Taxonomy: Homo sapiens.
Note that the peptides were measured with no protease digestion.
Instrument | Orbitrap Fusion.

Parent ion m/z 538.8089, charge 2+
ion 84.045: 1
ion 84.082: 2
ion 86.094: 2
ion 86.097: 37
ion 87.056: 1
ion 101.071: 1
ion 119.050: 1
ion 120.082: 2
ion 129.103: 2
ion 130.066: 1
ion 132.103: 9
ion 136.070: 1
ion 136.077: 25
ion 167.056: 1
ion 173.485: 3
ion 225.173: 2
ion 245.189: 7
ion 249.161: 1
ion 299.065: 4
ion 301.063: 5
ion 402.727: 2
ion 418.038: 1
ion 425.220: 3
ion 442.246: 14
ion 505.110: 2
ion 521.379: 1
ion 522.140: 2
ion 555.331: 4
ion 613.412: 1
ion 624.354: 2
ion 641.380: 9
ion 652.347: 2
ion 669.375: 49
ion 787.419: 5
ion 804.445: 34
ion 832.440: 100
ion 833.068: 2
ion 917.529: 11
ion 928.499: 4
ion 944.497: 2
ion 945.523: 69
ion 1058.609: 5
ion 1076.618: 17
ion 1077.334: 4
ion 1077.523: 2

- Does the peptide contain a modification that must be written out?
  No modification to report.

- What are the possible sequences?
  RLGDLNYLI (prob. 0.99)

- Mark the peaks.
  y1 +I = 132.103, y2 +L = 245.189, b4 = 442.246, b5 +L = 555.331, b6 +N = 669.375, b7 +Y = 832.440, b8 +L = 945.523, b4-NH3 = 425.220, b6-NH3 = 652.347, b8-NH3 = 928.499, a6 = 641.380, a7 = 804.445, a8 = 917.529, precursor = 1076.618, immonium L/I = 86.097, immonium N = 87.056, immonium Y = 136.077